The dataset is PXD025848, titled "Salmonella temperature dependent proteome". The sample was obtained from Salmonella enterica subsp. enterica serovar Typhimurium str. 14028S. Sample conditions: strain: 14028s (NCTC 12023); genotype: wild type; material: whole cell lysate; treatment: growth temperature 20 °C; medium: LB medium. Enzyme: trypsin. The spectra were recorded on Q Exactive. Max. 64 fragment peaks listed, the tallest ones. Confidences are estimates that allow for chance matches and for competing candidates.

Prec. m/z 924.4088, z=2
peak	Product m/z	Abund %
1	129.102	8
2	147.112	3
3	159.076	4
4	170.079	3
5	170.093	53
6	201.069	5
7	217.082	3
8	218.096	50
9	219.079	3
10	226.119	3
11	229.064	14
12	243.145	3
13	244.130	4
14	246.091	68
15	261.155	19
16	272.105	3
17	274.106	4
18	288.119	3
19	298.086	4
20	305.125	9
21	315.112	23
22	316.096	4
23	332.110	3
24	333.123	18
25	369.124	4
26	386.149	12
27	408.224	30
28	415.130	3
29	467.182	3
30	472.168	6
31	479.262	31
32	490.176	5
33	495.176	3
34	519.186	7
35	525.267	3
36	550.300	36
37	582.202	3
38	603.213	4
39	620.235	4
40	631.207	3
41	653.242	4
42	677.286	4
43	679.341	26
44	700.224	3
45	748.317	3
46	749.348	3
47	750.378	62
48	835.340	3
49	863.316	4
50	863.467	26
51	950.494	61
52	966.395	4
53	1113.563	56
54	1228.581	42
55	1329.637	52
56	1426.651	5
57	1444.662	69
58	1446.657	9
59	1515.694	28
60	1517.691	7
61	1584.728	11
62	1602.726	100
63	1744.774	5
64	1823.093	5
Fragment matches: 129.102 = y1-H2O+ | 147.112 = y1+ | 159.076 = int. SA | 201.069 = int. MS-H2O | 217.082 = int. DT | 218.096 = a2+ | 219.079 = int. MS | 229.064 = b2-NH3+ | 243.145 = y2-H2O+ | 244.130 = y2-NH3+ | 246.091 = b2+ | 261.155 = y2+ | 274.106 = int. SAD | 288.119 = int. ADT | 305.125 = a3+ | 315.112 = b3-H2O+ | 316.096 = b3-NH3+ | 332.110 = int. DTD | 333.123 = b3+ | 386.149 = b4-H2O+ | 408.224 = y3+ | 479.262 = y4+ | 495.176 = int. DTDY | 519.186 = b5+ | 550.300 = y5+ | 603.213 = b6-NH3+ | 620.235 = b6+ | 679.341 = y6+ | 749.348 = y14-H2O++ | 750.378 = y7+ | 863.467 = y8+ | 950.494 = y9+ | 1113.563 = y10+ | 1228.581 = y11+ | 1329.637 = y12+ | 1426.651 = y13-H2O+ | 1444.662 = y13+ | 1515.694 = y14+ | 1584.728 = y15-H2O+ | 1602.726 = y15+
Ranked matches:
#1 NMSADTDYSIAEAAFNK, probability 0.99
PTMs: none; Formula: C78H118N20O30S; Calculated mass: 1846.8043 Da; Error: -0.7 ppm; Explained intensity: 86%; Observed mass: 1846.803 Da